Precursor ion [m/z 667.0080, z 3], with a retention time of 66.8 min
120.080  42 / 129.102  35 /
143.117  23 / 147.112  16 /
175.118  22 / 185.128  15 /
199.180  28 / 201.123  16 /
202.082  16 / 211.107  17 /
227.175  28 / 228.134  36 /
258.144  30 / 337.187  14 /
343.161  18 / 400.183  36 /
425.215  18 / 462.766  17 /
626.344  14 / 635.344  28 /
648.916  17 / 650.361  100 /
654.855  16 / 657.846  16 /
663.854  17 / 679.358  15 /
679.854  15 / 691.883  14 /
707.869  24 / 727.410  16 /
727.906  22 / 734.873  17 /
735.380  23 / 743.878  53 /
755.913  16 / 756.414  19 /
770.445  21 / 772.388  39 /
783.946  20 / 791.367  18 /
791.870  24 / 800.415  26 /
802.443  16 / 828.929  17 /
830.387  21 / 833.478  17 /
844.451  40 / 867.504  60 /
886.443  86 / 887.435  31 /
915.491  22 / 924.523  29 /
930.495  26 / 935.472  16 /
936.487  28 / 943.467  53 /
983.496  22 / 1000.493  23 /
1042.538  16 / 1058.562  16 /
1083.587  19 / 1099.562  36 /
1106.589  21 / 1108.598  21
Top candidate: LND[Carbamidomethyl]LEDALQQAKEDLAR (very low) / LNDLED[Carbamidomethyl]ALQQAKEDLAR (very low) / LNDLE[Carbamidomethyl]DALQQAKEDLAR (very low)
Neutral mass: 1998.002 Da
Assignments for the first candidate: 175.118 (y1), 211.107 (b2-NH3), 228.134 (b2), 400.183 (b3), 679.358 (y12^2+), 679.854 (y12^2+ isotope), 734.873 (y13-H2O^2+), 735.380 (y13-H2O^2+ isotope), 743.878 (y13^2+), 800.415 (y14^2+), 802.443 (y7), 886.443 (y15^2+), 930.495 (y8), 943.467 (y16^2+), 1058.562 (y9)

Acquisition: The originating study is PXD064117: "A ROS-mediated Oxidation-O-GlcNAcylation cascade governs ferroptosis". Organism of origin: Homo sapiens. Conditions of this sample: material: immunoprecipitated FOXK2 protein; extract: FOXK2 immunoprecipitation, S-Trap digest. The enzyme used for digestion was trypsin. Instrument and fragmentation method: Orbitrap Fusion Lumos, HCD.